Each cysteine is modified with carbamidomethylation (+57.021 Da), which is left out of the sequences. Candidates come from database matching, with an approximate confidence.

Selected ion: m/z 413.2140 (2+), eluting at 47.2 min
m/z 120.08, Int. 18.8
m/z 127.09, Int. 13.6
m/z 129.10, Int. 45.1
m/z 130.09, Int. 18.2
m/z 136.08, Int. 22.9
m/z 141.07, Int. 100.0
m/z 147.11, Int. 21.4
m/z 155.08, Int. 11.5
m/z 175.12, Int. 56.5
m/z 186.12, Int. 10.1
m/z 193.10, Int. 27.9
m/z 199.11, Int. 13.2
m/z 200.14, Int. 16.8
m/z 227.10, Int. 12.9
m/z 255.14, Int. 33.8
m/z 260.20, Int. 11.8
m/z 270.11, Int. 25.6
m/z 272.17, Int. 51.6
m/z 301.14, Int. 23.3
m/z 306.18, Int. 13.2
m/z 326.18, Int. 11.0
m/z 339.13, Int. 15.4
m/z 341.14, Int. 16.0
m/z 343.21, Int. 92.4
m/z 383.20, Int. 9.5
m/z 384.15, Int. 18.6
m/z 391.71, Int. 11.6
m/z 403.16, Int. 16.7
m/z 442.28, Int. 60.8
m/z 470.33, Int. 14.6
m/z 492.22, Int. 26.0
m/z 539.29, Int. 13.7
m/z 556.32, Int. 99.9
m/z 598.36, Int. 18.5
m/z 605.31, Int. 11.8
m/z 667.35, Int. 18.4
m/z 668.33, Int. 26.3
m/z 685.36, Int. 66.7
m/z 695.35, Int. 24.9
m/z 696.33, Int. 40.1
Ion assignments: 141.07: b1, 175.12: y1, 255.14: y2-17, 270.11: b2, 272.17: y2, 326.18: y3-17, 343.21: y3, 384.15: b3, 442.28: y4, 539.29: y5-17, 556.32: y5, 667.35: y6-18, 668.33: y6-17, 685.36: y6
Candidate: [Carbamyl]-PENVAPR
Match confidence: 0.85
Also possible: none found
Modified residues: carbamylation on the N-terminus
Formula: C34H56N12O12
Calculated mass: 824.4141 Da
Mass error: -0.7 ppm
Protein: T-complex protein 1 subunit delta (CCT4, P50991)
Position in protein: 2-8
Species: Homo sapiens
Neutral mass: 824.413 Da
Residues the ladder does not order: none

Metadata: The sample originates from Homo sapiens. Recorded for this sample: strain: LX-2; material: hepatic stellate cells (live-cell labeling); comparison: 10 µM DP-PT probe versus no-probe control. Proteolytic enzyme: trypsin. Fragmentation by HCD; spectra measured on Q Exactive.